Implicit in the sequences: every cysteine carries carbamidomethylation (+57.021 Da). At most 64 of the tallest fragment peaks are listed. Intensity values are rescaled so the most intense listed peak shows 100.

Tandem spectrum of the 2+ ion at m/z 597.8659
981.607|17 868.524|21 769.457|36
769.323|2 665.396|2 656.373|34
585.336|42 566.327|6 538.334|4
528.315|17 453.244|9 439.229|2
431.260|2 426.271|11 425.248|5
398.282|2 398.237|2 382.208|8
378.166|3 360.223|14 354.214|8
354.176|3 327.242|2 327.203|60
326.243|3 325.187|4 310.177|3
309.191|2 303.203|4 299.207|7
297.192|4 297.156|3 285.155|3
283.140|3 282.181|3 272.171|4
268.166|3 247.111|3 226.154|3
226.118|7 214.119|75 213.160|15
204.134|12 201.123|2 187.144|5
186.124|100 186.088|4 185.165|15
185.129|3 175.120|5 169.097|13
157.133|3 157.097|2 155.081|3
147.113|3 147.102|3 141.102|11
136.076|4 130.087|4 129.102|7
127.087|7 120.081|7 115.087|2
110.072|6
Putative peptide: NVLVLAGPAGVGK
Certainty: 0.99
Mods: none | Formula: C54H95N15O15 | Monoisotopic mass: 1193.7132 Da | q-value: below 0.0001 | Protein match: adenylate kinase (CHLRE_12g519950v5, A0A2K3D425) | Protein positions: 1577-1589 | Species: Chlamydomonas reinhardtii | Residues the ladder does not order: N1-V2
Assignments: 186.124 (a2+) | 214.119 (b2+) | 327.203 (b3+) | 585.336 (y7+) | 769.457 (y9+) | 656.373 (y8+) | 868.524 (y10+) | 528.315 (y6+) | 981.607 (y11+) | 213.160 (int(VL)) | 185.165 (int(VL-CO)) | 360.223 (y4+) | 169.097 (int(PA)) | 204.134 (y2+) | 426.271 (b4+) | 141.102 (int(PA-CO)) | 382.208 (int(PAGVG)) | 129.102 (y1-H2O+) | 299.207 (a3+) | 226.118 (int(AGP)) | 127.087 (int(GP-CO)) | 303.203 (y3+) | 325.187 (int(PAGV)) | 130.087 (y1-NH3+) | 155.081 (int(GP)) | 157.133 (int(LA-CO)) | 147.113 (y1+) | 285.155 (int(AGVG)) | 326.243 (int(LVL)) | 185.129 (int(LA)) | 297.156 (int(AGPA)) | 310.177 (b3-NH3+) | 283.140 (int(GPAG)) | 309.191 (b3-H2O+) | 157.097 (int(GV)) | 431.260 (y5+)

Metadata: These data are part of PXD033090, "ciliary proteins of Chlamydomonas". The specimen is from Chlamydomonas reinhardtii. Protease used: trypsin. Recorded with HCD fragmentation (instrument: Q Exactive HF).